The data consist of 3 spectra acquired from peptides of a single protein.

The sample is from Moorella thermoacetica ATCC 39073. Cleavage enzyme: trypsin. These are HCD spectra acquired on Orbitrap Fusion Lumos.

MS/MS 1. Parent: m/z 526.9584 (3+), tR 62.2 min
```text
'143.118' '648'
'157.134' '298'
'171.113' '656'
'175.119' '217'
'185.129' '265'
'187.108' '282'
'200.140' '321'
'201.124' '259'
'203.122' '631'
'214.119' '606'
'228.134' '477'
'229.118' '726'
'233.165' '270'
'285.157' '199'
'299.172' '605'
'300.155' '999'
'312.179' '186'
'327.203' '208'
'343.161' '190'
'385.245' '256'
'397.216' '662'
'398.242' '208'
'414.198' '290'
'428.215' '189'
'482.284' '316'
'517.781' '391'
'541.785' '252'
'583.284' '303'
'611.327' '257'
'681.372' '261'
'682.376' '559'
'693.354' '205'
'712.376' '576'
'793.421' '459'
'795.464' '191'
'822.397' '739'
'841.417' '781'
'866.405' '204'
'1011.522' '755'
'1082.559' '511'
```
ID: VAVNLAGIETEAVHR 99%
Fragment annotation:
m/z 175.119: y1
m/z 312.179: y2
m/z 482.284: y4
m/z 611.327: y5
m/z 712.376: y6
m/z 841.417: y7
m/z 1011.522: y9
m/z 1082.559: y10
m/z 541.785: y10²⁺
m/z 171.113: b2
m/z 143.118: a2
m/z 285.157: AVN internal
m/z 299.172: NLA internal
m/z 300.155: GIE internal
m/z 327.203: VNL internal
m/z 398.242: AVNL internal

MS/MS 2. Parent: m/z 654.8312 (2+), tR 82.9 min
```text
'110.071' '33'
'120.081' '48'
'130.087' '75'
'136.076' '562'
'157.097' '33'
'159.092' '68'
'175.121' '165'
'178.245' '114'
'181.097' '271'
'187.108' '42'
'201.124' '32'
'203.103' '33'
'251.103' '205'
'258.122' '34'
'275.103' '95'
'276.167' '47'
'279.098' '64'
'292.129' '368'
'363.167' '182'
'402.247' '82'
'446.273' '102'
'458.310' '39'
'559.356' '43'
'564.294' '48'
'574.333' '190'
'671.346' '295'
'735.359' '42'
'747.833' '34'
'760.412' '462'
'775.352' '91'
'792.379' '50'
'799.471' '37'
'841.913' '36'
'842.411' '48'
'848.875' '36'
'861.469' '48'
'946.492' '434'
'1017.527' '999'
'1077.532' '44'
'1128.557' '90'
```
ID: YQAWWQAVTR 99%
Fragment annotation:
m/z 175.121: y1
m/z 276.167: y2
m/z 446.273: y4
m/z 574.333: y5
m/z 760.412: y6
m/z 946.492: y7
m/z 1017.527: y8
m/z 292.129: b2
m/z 363.167: b3
m/z 1128.557: y9-NH3
m/z 564.294: y9-H2O²⁺
m/z 275.103: b2-NH3
m/z 201.124: VT internal
m/z 258.122: AW internal
m/z 136.076: Imm-Y
m/z 159.092: Imm-W

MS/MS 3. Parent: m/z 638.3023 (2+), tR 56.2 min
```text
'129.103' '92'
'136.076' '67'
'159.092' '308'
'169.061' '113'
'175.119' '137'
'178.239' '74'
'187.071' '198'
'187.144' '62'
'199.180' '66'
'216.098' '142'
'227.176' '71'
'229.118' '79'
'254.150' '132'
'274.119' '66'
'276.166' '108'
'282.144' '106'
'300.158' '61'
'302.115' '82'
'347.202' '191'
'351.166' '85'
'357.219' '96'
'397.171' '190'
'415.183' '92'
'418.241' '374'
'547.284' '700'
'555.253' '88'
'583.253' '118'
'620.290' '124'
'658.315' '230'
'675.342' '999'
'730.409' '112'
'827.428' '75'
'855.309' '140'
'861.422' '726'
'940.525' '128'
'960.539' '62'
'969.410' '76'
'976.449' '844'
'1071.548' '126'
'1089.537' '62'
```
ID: EGLDWQEAATR 99%
Fragment annotation:
m/z 175.119: y1
m/z 276.166: y2
m/z 347.202: y3
m/z 418.241: y4
m/z 547.284: y5
m/z 675.342: y6
m/z 861.422: y7
m/z 976.449: y8
m/z 1089.537: y9
m/z 187.071: b2
m/z 300.158: b3
m/z 415.183: b4
m/z 658.315: y6-NH3
m/z 169.061: b2-H2O
m/z 282.144: b3-H2O
m/z 397.171: b4-H2O
m/z 583.253: b5-H2O
m/z 229.118: LD internal
m/z 274.119: DW-CO internal
m/z 302.115: DW internal
m/z 159.092: Imm-W

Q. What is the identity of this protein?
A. Selenocysteine-specific elongation factor (selB, Q46455).

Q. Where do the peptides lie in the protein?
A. VAVNLAGIETEAVHR (242-256), EGLDWQEAATR (392-402), YQAWWQAVTR (440-449).

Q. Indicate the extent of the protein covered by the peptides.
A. Sequence coverage: 36/634 residues, 6%.